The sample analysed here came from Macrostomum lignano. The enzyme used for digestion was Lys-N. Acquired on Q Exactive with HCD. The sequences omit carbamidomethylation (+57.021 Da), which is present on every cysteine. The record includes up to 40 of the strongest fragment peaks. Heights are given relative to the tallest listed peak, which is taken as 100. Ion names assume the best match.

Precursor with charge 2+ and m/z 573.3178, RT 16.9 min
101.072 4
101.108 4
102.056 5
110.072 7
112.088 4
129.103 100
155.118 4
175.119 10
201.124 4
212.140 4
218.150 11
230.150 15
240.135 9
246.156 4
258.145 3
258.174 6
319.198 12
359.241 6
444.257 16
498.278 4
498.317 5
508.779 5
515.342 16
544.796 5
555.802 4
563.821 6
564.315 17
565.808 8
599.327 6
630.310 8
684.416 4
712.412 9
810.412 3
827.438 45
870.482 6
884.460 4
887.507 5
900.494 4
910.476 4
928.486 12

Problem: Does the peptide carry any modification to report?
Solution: No, none to report.

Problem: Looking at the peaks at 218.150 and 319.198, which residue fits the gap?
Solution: The gap comes to 101.048. The residue that fits is threonine (T), residue mass 101.048.

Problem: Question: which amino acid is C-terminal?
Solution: A, that is, alanine.

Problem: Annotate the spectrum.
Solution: 218.150 (y2 +KA) | 319.198 (y3 +T) | 498.278 (b4) | 599.327 (b5 +T) | 712.412 (b6 +L) | 827.438 (b7 +D) | 928.486 (b8 +T) | 201.124 (y2-NH3) | 810.412 (b7-NH3) | 910.476 (b8-H2O) | 684.416 (a6) | 900.494 (a8) | 564.315 (prec-H2O++) | 101.072 (Imm-Q) | 101.108 (Imm-K) | 112.088 (Imm-R-NH3)

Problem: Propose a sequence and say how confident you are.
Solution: RVNQTLDTKA
Assignment confidence: firm
Not ruled out: none

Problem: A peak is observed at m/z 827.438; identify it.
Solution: The peak at m/z 827.438 is assigned to b7, which represents the first 7 residues (RVNQTLD), charge 1+.

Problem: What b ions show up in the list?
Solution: b4, b5, b6, b7 and b8.

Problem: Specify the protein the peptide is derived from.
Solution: Paramyosin (A0A1I8H0I2), residues 491 to 500 (shared; other genes: 12).

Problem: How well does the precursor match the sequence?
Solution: The error is +0.9 ppm, given a calculated m/z of 573.3173.